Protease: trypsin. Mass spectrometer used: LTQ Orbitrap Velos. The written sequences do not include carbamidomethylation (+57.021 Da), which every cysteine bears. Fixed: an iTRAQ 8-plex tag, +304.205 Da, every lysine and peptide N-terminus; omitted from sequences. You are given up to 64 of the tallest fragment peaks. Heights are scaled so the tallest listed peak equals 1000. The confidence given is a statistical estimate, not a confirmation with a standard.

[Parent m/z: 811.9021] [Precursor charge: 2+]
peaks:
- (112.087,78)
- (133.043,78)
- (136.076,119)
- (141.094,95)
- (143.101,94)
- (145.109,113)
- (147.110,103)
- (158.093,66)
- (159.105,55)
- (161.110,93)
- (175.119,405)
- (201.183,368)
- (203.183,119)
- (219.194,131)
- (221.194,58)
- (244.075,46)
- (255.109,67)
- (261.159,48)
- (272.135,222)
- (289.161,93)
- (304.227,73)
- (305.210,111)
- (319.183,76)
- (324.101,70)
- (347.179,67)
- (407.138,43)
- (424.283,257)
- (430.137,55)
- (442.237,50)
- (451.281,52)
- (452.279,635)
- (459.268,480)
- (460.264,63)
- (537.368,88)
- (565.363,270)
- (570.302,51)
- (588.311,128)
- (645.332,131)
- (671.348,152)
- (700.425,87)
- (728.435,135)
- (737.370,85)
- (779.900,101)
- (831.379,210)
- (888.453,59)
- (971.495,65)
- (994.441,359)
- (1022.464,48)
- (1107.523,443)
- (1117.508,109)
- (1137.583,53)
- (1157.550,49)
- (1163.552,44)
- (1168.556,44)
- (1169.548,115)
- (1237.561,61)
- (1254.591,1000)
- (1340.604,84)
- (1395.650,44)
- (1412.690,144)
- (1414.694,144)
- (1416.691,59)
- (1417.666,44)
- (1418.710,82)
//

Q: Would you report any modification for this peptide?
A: Yes, the following: oxidation on M5.

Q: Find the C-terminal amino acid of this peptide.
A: Arginine, symbol R.

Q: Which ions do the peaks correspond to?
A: 175.119 y1, 289.161 y2, 459.268 y4, 588.311 y5, 452.279 b1, 565.363 b2, 728.435 b3, 888.453 b4, 158.093 y1-NH3, 272.135 y2-NH3, 442.237 y4-NH3, 570.302 y5-H2O, 671.348 y6-CH4SO, 831.379 y7-CH4SO, 994.441 y8-CH4SO, 1107.523 y9-CH4SO, 971.495 b5-CH4SO, 424.283 a1, 537.368 a2, 700.425 a3, 779.900 precursor-CH4SO++, 112.087 R-NH3 immonium, 133.043 C(cam) immonium, 136.076 Y immonium, 305.210 intact tag

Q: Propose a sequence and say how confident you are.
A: FLYCM[Oxidation]EGINR
Match confidence: 0.99
Other possibilities: none

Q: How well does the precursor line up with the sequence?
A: m/z calculated: 811.9022. Resulting error: -0.2 ppm.